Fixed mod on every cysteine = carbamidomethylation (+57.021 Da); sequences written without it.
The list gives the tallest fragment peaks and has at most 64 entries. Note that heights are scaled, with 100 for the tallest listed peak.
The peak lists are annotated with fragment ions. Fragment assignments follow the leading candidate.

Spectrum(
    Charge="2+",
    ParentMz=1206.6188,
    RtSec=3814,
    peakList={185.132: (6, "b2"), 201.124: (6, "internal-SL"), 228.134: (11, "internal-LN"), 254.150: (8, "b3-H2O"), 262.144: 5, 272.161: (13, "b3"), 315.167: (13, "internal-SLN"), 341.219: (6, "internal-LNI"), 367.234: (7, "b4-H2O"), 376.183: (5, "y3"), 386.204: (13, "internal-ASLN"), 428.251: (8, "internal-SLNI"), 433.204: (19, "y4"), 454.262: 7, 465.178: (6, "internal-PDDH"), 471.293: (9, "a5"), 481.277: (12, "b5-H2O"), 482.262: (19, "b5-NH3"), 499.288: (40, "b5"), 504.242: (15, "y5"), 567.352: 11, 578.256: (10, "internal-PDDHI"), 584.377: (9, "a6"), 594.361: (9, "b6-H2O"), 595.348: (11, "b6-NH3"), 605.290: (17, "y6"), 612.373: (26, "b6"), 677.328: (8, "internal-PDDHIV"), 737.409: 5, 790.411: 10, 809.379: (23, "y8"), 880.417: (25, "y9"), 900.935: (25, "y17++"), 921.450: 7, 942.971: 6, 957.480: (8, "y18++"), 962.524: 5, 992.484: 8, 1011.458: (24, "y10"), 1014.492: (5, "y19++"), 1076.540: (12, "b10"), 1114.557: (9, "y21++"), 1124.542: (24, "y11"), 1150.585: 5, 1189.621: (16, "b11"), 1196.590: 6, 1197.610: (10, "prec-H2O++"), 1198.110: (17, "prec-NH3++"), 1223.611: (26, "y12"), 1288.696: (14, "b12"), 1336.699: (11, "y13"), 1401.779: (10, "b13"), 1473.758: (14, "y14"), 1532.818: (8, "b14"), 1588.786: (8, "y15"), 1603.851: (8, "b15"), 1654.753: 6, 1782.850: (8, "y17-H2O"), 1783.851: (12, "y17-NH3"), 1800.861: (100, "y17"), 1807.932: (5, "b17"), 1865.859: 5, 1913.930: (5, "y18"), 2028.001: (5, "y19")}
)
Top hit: IASLNIPDDHIVLMAGFTAGNDK (very high)
Monoisotopic mass: 2411.2155 Da; Matched intensity: 90%; From protein: Bifunctional aspartokinase/homoserine dehydrogenase (thrA, A0A6L9JP66); Residues: 174-196; Neutral mass: 2411.223 Da; Residues the ladder does not order: I1-A2, P7-D8, G16-F17, N21-K23

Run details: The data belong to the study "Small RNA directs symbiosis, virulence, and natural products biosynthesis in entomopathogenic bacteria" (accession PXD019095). Sample: Photorhabdus laumondii. Cell pellets lysed in deoxycholate buffer, reduced with TCEP, alkylated with chloroacetamide, trypsin digested, desalted on C18 spin columns; nanoLC C18 30 min gradient on Q Exactive Plus, label-free quantification. Digestion was done with trypsin.